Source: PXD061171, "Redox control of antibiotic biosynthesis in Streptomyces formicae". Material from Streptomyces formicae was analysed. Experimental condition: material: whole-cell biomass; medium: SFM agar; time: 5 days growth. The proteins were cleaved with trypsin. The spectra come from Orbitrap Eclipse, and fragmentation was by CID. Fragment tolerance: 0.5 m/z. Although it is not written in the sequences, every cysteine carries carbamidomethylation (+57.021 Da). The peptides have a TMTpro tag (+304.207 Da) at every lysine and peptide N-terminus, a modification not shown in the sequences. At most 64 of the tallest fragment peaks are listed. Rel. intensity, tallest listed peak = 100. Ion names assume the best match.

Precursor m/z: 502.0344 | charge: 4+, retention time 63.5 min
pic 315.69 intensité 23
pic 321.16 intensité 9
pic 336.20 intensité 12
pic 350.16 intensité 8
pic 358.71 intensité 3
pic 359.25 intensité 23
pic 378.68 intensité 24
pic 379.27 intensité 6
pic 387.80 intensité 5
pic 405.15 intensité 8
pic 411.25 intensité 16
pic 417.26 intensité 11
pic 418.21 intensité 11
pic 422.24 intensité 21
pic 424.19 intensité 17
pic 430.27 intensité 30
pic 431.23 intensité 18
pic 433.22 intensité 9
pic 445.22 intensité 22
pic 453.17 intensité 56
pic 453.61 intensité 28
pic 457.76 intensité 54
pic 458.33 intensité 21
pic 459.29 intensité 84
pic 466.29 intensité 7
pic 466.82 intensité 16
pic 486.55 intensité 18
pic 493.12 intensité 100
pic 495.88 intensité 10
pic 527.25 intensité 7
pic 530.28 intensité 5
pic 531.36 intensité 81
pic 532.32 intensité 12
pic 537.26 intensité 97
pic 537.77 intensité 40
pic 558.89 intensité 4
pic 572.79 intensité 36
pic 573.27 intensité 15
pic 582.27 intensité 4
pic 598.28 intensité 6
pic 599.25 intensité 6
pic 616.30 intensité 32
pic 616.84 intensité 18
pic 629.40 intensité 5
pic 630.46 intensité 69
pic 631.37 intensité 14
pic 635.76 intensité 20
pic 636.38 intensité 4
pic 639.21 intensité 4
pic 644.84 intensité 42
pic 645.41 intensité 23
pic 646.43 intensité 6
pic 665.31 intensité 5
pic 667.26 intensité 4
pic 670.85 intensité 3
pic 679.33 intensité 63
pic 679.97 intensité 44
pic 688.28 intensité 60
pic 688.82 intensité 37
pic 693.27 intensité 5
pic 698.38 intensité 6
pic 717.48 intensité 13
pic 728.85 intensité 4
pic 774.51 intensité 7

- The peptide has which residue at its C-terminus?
  R, arginine.

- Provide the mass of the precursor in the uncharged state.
  Mass (neutral) 2004.108 Da, computed as (m/z − 1.00728) × 4.

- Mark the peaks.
  y12+++	430.27
y7++	445.22
y13+++	459.29
b2	531.36
b2 isotope	532.32
y9++	537.26
b9++	558.89
y10++	572.79
y11++	616.30
b3	630.46
b3 isotope	631.37
y12++	644.84
y13++	688.28
y5	693.27
b4	717.48

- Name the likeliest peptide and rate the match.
  LLVSGSAALPVHDHER (secure)

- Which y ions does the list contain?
  y5, y7, y9, y10, y11, y12 and y13.